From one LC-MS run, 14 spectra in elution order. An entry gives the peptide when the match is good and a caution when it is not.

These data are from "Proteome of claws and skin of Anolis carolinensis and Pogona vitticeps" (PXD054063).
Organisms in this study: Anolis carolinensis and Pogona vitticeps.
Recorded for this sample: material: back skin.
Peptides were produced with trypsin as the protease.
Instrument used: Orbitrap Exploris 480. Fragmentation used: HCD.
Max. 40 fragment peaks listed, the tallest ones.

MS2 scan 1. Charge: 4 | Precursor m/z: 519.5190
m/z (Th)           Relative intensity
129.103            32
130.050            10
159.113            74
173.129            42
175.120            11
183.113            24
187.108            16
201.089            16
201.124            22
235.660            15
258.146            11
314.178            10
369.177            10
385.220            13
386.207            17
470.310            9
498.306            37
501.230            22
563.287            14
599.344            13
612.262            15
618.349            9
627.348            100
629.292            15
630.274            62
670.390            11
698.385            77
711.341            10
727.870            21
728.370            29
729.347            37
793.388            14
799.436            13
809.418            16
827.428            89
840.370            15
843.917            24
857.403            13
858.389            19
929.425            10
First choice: SVTVTMGDDKGNIHDSIKR with an M+2 precursor [90%]
Mods: none; Order not shown by the fragments: S1-V2, T3-V4, G7-H14, D15-K18
Marked peaks: 175.120 = y(1) | 618.349 = y(5) | 727.870 = y(13)++ | 793.388 = y(14)++ | 843.917 = y(15)++ | 187.108 = b(2) | 159.113 = a(2) | 728.370 = y(13)++ 13C

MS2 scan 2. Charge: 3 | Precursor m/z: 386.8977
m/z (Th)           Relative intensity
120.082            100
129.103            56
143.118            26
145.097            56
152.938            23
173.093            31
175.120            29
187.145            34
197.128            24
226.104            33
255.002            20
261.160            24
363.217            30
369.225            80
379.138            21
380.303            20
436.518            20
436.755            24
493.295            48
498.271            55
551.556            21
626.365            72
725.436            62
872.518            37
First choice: ATLFVKEPPR with an M+1 precursor [99%]
Mods: none; Order not shown by the fragments: A1-T2
Marked peaks: 175.120 = y(1) | 369.225 = y(3) | 498.271 = y(4) | 626.365 = y(5) | 725.436 = y(6) | 363.217 = y(6)++ | 436.755 = y(7)++ | 493.295 = y(8)++ | 173.093 = b(2) | 145.097 = a(2) | 261.160 = int LF | 120.082 = immonium F

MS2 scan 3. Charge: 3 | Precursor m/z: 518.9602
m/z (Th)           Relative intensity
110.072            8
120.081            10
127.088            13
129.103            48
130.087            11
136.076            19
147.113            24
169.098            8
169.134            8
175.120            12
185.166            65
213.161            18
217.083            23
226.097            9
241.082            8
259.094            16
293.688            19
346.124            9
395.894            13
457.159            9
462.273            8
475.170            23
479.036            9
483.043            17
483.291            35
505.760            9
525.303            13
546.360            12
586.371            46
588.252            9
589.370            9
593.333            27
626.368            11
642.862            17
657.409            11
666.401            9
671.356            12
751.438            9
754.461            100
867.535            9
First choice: VISEEELPAPVSRK with an M+1 precursor [90%]
Mods: none; Order not shown by the fragments: V1-I2, S3-E6, P10-R13
Marked peaks: 147.113 = y(1) | 586.371 = y(5) | 293.688 = y(5)++ | 657.409 = y(6) | 754.461 = y(7) | 867.535 = y(8) | 671.356 = y(12)++ | 213.161 = b(2) | 129.103 = y(1)-H2O | 130.087 = y(1)-NH3 | 185.166 = a(2) | 169.098 = int PA | 217.083 = int SE | 241.082 = int EE-H2O | 259.094 = int EE | 346.124 = int SEE | 475.170 = int SEEE

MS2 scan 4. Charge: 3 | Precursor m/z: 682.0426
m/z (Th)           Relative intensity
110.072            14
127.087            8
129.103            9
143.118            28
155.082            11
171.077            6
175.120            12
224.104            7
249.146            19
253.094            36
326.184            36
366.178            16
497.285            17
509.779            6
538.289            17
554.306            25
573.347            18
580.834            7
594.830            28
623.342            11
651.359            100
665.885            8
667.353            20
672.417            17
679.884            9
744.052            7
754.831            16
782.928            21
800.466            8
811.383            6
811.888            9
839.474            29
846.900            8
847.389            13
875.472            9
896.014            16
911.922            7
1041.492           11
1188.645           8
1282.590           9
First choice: DHILGVIKEYGTGRDTLR with an M+1 precursor [90%]
Mods: none; Order not shown by the fragments: D1-H2, G5-Y10, G11-L17
Marked peaks: 175.120 = y(1) | 875.472 = y(8) | 782.928 = y(14)++ | 839.474 = y(15)++ | 896.014 = y(16)++ | 253.094 = b(2) | 366.178 = b(3) | 110.072 = immonium H

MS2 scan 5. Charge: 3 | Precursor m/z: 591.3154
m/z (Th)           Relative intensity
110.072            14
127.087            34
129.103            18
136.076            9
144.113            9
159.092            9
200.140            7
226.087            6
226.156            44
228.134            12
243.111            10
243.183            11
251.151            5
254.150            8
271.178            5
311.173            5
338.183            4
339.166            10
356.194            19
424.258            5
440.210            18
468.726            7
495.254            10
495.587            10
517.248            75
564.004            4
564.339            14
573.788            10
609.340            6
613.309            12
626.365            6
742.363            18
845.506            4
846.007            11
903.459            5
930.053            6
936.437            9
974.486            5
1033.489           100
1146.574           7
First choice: K(carb)VQNLIPGHEYQFR [80%]
Marked peaks: 613.309 = y(4) | 742.363 = y(5) | 440.210 = y(6)++ | 936.437 = y(7) | 468.726 = y(7)++ | 1033.489 = y(8) | 517.248 = y(8)++ | 1146.574 = y(9) | 573.788 = y(9)++ | 271.178 = b(2) | 626.365 = b(5) | 254.150 = b(2)-NH3 | 127.087 = b(2)-H2O++ | 609.340 = b(5)-NH3 | 144.113 = a(1) | 243.183 = a(2) | 200.140 = int VQ-CO | 228.134 = int VQ | 243.111 = int QN | 356.194 = int QNL | 110.072 = immonium H | 136.076 = immonium Y

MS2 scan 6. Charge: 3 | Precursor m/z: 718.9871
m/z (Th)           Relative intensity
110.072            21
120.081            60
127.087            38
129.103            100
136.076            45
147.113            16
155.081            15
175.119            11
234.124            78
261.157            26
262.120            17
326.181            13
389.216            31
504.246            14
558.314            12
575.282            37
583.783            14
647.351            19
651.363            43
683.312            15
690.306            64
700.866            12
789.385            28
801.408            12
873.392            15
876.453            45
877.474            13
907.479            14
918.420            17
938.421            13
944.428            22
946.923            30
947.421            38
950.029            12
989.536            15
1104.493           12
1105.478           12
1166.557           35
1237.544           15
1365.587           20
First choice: NFFTRYDYEEVDADGANK with an M+1 precursor [99%]
Mods: none; Order not shown by the fragments: N1-F2, T4-D7, Y8-E9, G15-A16
Marked peaks: 147.113 = y(1) | 261.157 = y(2) | 389.216 = y(4) | 504.246 = y(5) | 575.282 = y(6) | 690.306 = y(7) | 789.385 = y(8) | 918.420 = y(9) | 873.392 = y(15)++ | 946.923 = y(16)++ | 262.120 = b(2) | 944.428 = b(7) | 1365.587 = b(10) | 129.103 = y(1)-H2O | 234.124 = a(2) | 120.081 = immonium F | 136.076 = immonium Y | 947.421 = y(16)++ 13C

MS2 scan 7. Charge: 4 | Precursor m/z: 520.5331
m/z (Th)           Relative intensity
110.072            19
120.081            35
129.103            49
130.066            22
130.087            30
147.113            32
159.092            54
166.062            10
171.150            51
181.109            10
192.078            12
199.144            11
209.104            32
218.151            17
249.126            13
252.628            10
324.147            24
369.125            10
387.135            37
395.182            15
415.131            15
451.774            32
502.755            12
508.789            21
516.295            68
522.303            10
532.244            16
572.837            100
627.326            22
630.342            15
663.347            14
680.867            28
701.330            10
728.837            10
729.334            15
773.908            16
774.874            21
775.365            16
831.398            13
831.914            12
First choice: VVFEQTKAIADNVKDWSK with an M+1 precursor [60%]
Marked peaks: 147.113 = y(1) | 663.347 = y(5) | 627.326 = y(16)+++ | 199.144 = b(2) | 508.789 = b(9)++ | 129.103 = y(1)-H2O | 130.087 = y(1)-NH3 | 171.150 = a(2) | 120.081 = immonium F | 159.092 = immonium W

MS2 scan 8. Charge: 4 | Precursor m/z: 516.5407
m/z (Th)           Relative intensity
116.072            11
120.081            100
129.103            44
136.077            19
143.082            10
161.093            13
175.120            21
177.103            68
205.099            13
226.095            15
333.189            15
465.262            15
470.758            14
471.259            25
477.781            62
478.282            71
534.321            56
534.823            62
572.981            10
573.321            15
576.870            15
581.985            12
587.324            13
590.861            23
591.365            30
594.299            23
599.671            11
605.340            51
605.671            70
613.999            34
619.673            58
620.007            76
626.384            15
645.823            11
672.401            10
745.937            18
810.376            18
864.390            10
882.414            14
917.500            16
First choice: RRQTLGLELIASENFASR with an M+2 precursor [90%]
Mods: none; Order not shown by the fragments: R1-E8, S12-E13, N14-F15, A16-S17
Marked peaks: 175.120 = y(1) | 333.189 = y(3) | 594.299 = y(5) | 810.376 = y(7) | 477.781 = b(8)++ | 534.321 = b(9)++ | 590.861 = b(10)++ | 626.384 = b(11)++ | 864.390 = y(8)-NH3 | 120.081 = immonium F | 478.282 = b(8)++ 13C | 534.823 = b(9)++ 13C | 591.365 = b(10)++ 13C

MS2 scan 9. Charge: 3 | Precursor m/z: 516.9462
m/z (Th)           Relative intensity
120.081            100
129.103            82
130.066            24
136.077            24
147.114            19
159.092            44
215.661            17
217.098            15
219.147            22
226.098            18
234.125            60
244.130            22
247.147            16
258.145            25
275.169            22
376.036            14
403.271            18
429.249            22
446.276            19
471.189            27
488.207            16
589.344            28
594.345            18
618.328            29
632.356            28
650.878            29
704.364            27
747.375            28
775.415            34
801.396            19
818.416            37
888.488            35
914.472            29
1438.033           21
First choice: NFDKILADWK(carb)QK [90%]
Mods: carbamylation on K10; Order not shown by the fragments: N1-I5
Marked peaks: 147.114 = y(1) | 275.169 = y(2) | 446.276 = y(3) | 632.356 = y(4) | 747.375 = y(5) | 818.416 = y(6) | 618.328 = b(5) | 129.103 = y(1)-H2O | 258.145 = y(2)-NH3 | 429.249 = y(3)-NH3 | 801.396 = y(6)-NH3 | 914.472 = y(7)-NH3 | 488.207 = b(4)-NH3 | 234.125 = a(2) | 244.130 = int DK | 120.081 = immonium F | 159.092 = immonium W

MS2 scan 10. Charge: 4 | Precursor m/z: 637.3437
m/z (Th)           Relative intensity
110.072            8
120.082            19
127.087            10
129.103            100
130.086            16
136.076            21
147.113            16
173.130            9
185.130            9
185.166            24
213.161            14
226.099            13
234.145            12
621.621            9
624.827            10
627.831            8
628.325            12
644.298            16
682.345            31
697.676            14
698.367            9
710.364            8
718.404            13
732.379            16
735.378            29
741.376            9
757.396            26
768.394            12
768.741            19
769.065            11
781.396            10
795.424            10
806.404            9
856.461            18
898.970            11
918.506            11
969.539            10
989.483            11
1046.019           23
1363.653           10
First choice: TRAEADIVLLVDGSWSIGRPNFK with an M+2 precursor [90%]
Mods: none; Order not shown by the fragments: T1-D6, L10-V11, G13-W15, S16-I17, G18-F22
Marked peaks: 147.113 = y(1) | 718.404 = y(6) | 918.506 = y(8) | 624.827 = y(11)++ | 1363.653 = y(12) | 682.345 = y(12)++ | 644.298 = b(6) | 757.396 = b(7) | 856.461 = b(8) | 969.539 = b(9) | 129.103 = y(1)-H2O | 130.086 = y(1)-NH3 | 120.082 = immonium F

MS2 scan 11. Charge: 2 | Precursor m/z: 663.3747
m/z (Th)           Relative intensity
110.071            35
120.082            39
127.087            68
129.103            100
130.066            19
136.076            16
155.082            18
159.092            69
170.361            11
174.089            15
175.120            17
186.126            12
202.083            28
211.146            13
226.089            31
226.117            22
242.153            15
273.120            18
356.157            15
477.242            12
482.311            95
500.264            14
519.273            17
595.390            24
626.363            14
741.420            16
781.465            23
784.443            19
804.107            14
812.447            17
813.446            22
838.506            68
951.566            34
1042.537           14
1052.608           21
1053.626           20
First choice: NSATLGWLPPLR with an M+1 precursor [99%]
Mods: none; Order not shown by the fragments: N1-S2, P9-L11
Marked peaks: 175.120 = y(1) | 482.311 = y(4) | 595.390 = y(5) | 781.465 = y(6) | 838.506 = y(7) | 951.566 = y(8) | 1052.608 = y(9) | 202.083 = b(2) | 273.120 = b(3) | 356.157 = b(4)-H2O | 174.089 = a(2) | 211.146 = int LP | 159.092 = immonium W

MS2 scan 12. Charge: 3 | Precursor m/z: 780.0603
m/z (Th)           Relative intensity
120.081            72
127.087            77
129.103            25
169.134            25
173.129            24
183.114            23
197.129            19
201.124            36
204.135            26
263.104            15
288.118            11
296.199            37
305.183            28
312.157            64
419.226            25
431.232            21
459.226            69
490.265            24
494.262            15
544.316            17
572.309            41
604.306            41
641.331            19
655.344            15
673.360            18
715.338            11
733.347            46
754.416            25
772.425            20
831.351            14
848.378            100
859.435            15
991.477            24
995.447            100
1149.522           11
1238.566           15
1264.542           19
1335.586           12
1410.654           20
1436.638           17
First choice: unidentified

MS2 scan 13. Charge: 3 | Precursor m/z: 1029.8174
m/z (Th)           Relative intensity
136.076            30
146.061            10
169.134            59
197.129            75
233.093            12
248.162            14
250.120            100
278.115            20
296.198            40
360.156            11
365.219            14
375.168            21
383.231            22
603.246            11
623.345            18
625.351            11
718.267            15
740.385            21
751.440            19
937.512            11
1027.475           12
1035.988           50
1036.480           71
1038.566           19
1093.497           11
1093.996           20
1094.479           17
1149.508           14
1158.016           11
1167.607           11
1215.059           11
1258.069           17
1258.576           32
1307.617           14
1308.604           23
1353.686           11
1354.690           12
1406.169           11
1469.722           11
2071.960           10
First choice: NYPVVSIEDPFDQDDWETWKS(fo)FLTK [85%]
Mods: formylation on S21; Order not shown by the fragments: N1-Y2, S6-I7, P10-D15, S21-L23, T24-K25
Marked peaks: 248.162 = y(2) | 623.345 = y(5) | 751.440 = y(6) | 937.512 = y(7) | 1038.566 = y(8) | 1167.607 = y(9) | 1353.686 = y(10) | 1035.988 = y(16)++ | 1093.497 = y(17)++ | 1158.016 = y(18)++ | 1258.069 = y(20)++ | 1307.617 = y(21)++ | 278.115 = b(2) | 375.168 = b(3) | 1027.475 = y(16)-NH3++ | 1149.508 = y(18)-NH3++ | 250.120 = a(2) | 169.134 = int PV-CO | 197.129 = int PV | 296.198 = int PVV | 360.156 = int DPF | 383.231 = int PVVS | 603.246 = int PFDQD | 718.267 = int PFDQDD | 136.076 = immonium Y | 1036.480 = y(16)++ 13C | 1093.996 = y(17)++ 13C | 1258.576 = y(20)++ 13C | 1354.690 = y(10) 13C

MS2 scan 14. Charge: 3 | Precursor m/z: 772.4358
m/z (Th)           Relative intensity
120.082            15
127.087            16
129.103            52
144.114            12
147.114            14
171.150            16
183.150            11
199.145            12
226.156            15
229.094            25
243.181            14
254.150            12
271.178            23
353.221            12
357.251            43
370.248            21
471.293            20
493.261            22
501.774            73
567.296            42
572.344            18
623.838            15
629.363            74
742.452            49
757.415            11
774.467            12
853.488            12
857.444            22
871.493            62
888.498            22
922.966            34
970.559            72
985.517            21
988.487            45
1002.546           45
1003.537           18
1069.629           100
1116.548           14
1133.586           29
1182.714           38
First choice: (carb)-KVVFSGLNNMIVVELGTNPLK [50%]; alternatively K(carb)VVFSGLNNMIVVELGTNPLK [35%]
Marked peaks, taking the likeliest candidate: 147.114 = y(1) | 357.251 = y(3) | 471.293 = y(4) | 572.344 = y(5) | 629.363 = y(6) | 742.452 = y(7) | 871.493 = y(8) | 970.559 = y(9) | 1069.629 = y(10) | 1182.714 = y(11) | 271.178 = b(2) | 370.248 = b(3) | 888.498 = b(8) | 1002.546 = b(9) | 501.774 = b(9)++ | 1133.586 = b(10) | 567.296 = b(10)++ | 623.838 = b(11)++ | 129.103 = y(1)-H2O | 853.488 = y(8)-H2O | 254.150 = b(2)-NH3 | 127.087 = b(2)-H2O++ | 353.221 = b(3)-NH3 | 985.517 = b(9)-NH3 | 493.261 = b(9)-NH3++ | 1116.548 = b(10)-NH3 | 144.114 = a(1) | 243.181 = a(2) | 171.150 = int VV-CO | 199.145 = int VV | 229.094 = int NN | 120.082 = immonium F